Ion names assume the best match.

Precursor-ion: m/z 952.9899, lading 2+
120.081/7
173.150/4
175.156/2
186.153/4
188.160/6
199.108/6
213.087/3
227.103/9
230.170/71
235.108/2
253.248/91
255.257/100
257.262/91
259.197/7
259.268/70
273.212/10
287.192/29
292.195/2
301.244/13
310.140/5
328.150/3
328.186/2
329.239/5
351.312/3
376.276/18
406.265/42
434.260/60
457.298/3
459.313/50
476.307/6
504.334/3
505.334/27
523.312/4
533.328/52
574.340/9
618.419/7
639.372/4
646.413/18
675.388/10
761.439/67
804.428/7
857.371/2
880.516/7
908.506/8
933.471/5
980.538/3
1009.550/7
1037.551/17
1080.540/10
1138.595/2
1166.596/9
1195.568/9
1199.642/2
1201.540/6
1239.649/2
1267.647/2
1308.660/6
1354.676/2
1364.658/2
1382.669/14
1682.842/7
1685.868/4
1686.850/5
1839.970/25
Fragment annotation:
| m/z | ion |
|---|---|
| 376.276 | y1 +K(tmt) |
| 523.312 | y2 +M(ox) |
| 287.192 | b1 +(tmt)-G |
| 434.260 | b2 +F |
| 533.328 | b3 +V |
| 646.413 | b4 +I |
| 761.439 | b5 +D |
| 908.506 | b6 +F |
| 1037.551 | b7 +E |
| 1166.596 | b8 +E |
| 1267.647 | b9 +T |
| 1382.669 | b10 +D |
| 459.313 | y2-CH4SO |
| 574.340 | y3-CH4SO |
| 675.388 | y4-CH4SO |
| 804.428 | y5-CH4SO |
| 933.471 | y6-CH4SO |
| 1080.540 | y7-CH4SO |
| 1195.568 | y8-CH4SO |
| 1308.660 | y9-CH4SO |
| 1364.658 | b10-H2O |
| 259.197 | a1 |
| 406.265 | a2 |
| 505.334 | a3 |
| 618.419 | a4 |
| 880.516 | a6 |
| 1009.550 | a7 |
| 1138.595 | a8 |
| 1239.649 | a9 |
| 1354.676 | a10 |
| 328.186 | int VID |
| 120.081 | Imm-F |
| 230.170 | intact tag |
Match: (tmt)-GFVIDFEETDM(ox)K(tmt)
Confidence in the match: 99%
Matched intensity: 54%
Bond coverage: 11 of 11
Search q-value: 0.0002
Protein match: Oil body-associated protein 2A (KIW84_015179, A0A9D5BQ22)

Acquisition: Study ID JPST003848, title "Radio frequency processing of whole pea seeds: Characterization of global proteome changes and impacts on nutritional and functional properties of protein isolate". Sampled organism(s): Lathyrus oleraceus subsp. oleraceus. Experimental condition: material: seed protein isolate. Enzymatic digestion was performed using trypsin. Instrument: Q Exactive.